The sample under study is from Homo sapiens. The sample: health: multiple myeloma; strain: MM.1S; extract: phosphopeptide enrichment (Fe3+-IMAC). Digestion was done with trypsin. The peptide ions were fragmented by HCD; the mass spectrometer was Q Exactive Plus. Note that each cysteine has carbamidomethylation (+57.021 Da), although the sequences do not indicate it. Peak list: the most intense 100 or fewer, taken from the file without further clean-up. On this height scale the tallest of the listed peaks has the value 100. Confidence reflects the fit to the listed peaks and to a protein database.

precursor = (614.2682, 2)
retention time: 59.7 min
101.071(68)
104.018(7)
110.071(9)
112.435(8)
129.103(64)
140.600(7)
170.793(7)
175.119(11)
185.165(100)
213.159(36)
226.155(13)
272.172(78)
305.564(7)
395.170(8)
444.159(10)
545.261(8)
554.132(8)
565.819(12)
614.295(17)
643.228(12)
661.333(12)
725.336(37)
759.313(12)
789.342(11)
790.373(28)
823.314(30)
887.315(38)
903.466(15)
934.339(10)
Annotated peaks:
| m/z | ion |
|---|---|
| 175.119 | y1+ |
| 272.172 | y2+ |
| 643.228 | y5+ |
| 887.315 | y7+ |
| 444.159 | y7++ |
| 213.159 | b2+ |
| 789.342 | y7-H3PO4+ |
| 823.314 | y7-CH4SO+ |
| 395.170 | y7-H3PO4++ |
| 185.165 | a2+ |
| 101.071 | imm(Q) |
Likeliest peptide: VIQPM(ox)GM(ox)S(ph)PR
Probability correct: 99%
Close rivals: none
Modified residues: oxidation on M5, oxidation on M7 and phosphorylation on S8; Molecular formula: C47H83N14O18PS2; Mass error: +2.4 ppm; Backbone bonds with an ion: 5 of 9; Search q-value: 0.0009; Neutral mass: 1226.522 Da; Order not shown by the fragments: V1-I2, P4-M5, G6-S8